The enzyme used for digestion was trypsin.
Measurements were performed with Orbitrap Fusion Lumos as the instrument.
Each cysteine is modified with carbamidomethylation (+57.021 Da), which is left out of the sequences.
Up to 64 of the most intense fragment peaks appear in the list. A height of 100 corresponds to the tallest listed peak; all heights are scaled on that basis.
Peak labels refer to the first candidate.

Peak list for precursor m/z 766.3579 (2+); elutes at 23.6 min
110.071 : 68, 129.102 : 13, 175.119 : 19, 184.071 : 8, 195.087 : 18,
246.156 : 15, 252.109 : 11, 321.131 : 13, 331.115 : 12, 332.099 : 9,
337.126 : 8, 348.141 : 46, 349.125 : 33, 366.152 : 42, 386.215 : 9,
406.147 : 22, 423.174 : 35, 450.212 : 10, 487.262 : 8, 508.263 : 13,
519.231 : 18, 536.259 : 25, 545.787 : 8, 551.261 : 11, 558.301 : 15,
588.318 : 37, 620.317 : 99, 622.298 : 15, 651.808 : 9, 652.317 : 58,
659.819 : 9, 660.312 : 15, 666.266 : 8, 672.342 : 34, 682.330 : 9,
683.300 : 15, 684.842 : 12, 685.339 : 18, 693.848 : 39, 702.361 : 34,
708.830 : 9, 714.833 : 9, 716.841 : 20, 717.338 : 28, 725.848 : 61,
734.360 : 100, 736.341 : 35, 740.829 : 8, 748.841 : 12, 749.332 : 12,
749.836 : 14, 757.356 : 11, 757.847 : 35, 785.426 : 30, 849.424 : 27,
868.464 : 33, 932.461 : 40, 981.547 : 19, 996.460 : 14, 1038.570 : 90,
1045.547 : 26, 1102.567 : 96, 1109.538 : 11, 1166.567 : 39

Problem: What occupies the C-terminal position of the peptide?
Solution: R, that is, arginine.

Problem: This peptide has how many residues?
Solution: It has 14 residues.

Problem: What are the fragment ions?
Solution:
| m/z | ion |
|---|---|
| 110.07 | immonium H |
| 175.12 | y1+ |
| 246.16 | y2+ |
| 348.14 | b3-H2O+ |
| 349.13 | b3-NH3+ |
| 366.15 | b3+ |
| 386.22 | y4-CH4SO+ |
| 406.15 | b4-NH3+ |
| 423.17 | b4+ |
| 450.21 | y4+ |
| 487.26 | y5-CH4SO+ |
| 508.26 | a5+ |
| 519.23 | b5-NH3+ |
| 536.26 | b5+ |
| 551.26 | y5+ |
| 558.30 | y6-CH4SO+ |
| 620.32 | y12-CH4SO++ |
| 622.30 | y6+ |
| 652.32 | y12++ |
| 666.27 | b6-NH3+ |
| 672.34 | y7-CH4SO+ |
| 734.36 | precursor-CH4SO++ |
| 736.34 | y7+ |
| 757.36 | precursor-H2O++ |
| 757.85 | precursor-NH3++ |
| 785.43 | y8-CH4SO+ |
| 849.42 | y8+ |
| 932.46 | y9-CH4SO+ |
| 996.46 | y9+ |
| 1045.55 | y10-CH4SO+ |
| 1102.57 | y11-CH4SO+ |
| 1109.54 | y10+ |
| 1166.57 | y11+ |

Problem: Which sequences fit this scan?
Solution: NNHGLM[Oxidation]INATGM[Oxidation]AR [almost certain, 99%]

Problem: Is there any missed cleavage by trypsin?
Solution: The peptide contains none.

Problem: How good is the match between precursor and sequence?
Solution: Theory gives m/z 766.3588; the error is then -1.2 ppm.